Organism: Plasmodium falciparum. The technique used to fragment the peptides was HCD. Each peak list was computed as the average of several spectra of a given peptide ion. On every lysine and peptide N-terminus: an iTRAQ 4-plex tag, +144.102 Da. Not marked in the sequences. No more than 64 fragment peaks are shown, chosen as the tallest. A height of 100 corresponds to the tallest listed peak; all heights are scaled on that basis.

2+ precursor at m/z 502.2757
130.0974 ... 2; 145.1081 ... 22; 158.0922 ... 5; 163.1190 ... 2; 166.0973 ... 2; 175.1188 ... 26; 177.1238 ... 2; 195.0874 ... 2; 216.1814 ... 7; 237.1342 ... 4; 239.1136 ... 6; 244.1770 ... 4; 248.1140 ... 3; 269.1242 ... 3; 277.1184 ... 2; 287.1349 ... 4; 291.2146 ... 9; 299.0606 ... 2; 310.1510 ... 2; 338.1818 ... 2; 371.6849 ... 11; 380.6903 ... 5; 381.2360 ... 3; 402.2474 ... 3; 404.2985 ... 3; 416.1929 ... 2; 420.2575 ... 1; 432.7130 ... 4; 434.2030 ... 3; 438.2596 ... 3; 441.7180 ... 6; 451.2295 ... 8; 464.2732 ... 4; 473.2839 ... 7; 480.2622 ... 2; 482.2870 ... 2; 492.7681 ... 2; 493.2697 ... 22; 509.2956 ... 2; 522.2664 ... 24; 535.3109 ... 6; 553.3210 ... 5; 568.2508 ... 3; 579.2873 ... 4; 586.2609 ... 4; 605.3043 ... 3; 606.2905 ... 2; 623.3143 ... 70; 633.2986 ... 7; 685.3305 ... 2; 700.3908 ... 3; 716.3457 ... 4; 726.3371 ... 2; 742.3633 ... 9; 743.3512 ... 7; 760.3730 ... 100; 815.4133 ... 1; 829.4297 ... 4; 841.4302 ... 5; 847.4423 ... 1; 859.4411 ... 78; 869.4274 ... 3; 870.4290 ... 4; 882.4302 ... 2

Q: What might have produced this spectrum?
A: VHTAFER
Confidence in the match: very high, 99%

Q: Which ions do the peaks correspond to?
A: 760.3730 -> y6, 623.3143 -> y5, 175.1188 -> y1, 522.2664 -> y4, 145.1081 -> intact tag, 493.2697 -> p-H2O(2+), 371.6849 -> y6-H2O(2+), 742.3633 -> y6-H2O, 451.2295 -> y3, 743.3512 -> y6-NH3, 216.1814 -> a1, 239.1136 -> internal HT, 535.3109 -> b4-H2O, 380.6903 -> y6(2+), 553.3210 -> b4, 158.0922 -> y1-NH3, 287.1349 -> y2-NH3, 829.4297 -> b6, 244.1770 -> b1, 464.2732 -> b3-H2O, 605.3043 -> y5-H2O, 434.2030 -> y3-NH3, 700.3908 -> b5, 381.2360 -> b2, 606.2905 -> y5-NH3, 310.1510 -> internal HTA, 482.2870 -> b3, 277.1184 -> internal FE

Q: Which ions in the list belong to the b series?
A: b1, b2, b3, b4, b5 and b6.

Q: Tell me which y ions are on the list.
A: y1, y3, y4, y5 and y6.

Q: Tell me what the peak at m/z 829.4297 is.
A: What appears at m/z 829.4297 is b6, namely the first 6 residues (VHTAFE), charge 1+.